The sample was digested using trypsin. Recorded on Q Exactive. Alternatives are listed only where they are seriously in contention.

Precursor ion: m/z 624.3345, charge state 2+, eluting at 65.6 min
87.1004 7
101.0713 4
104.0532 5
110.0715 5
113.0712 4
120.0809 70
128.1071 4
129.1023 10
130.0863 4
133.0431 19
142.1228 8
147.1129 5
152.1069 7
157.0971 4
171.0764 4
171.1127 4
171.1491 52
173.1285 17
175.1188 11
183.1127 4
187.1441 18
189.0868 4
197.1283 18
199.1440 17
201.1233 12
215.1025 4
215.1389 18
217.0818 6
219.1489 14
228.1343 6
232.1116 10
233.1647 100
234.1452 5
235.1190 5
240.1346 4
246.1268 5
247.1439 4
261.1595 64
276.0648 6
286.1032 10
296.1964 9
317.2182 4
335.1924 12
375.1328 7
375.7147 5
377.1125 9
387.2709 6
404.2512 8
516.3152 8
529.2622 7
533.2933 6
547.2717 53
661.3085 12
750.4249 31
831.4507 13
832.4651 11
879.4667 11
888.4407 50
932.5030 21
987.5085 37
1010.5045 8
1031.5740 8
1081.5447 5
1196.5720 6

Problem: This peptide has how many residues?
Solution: 12 residues.

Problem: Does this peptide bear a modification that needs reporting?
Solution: Modifications to report: none.

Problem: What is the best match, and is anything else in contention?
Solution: IFVGGLNPDTSK
Certainty: 99%

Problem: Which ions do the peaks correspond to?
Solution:
immonium F	120.0809
y1-H2O	129.1023
y1-NH3	130.0863
y1	147.1129
int(VG)	157.0971
int(TS-H2O)	171.0764
int(GL)	171.1127
int(TS)	189.0868
int(DT)	217.0818
int(FV-CO)	219.1489
int(LN)	228.1343
a2	233.1647
y2	234.1452
int(FV)	247.1439
b2	261.1595
y3	335.1924
y5-H2O	529.2622
y5	547.2717
y6	661.3085
y9	888.4407
y10	987.5085

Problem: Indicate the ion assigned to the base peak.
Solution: That peak, m/z 233.1647, is a2: the first 2 residues (IF), charge 1+, minus CO.

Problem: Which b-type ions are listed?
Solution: b2.

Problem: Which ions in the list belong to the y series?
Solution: y1, y2, y3, y5, y6, y9 and y10.

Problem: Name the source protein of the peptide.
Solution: Heterogeneous nuclear ribonucleoprotein A/B (A0A8C4FFV7), residues 157 to 168.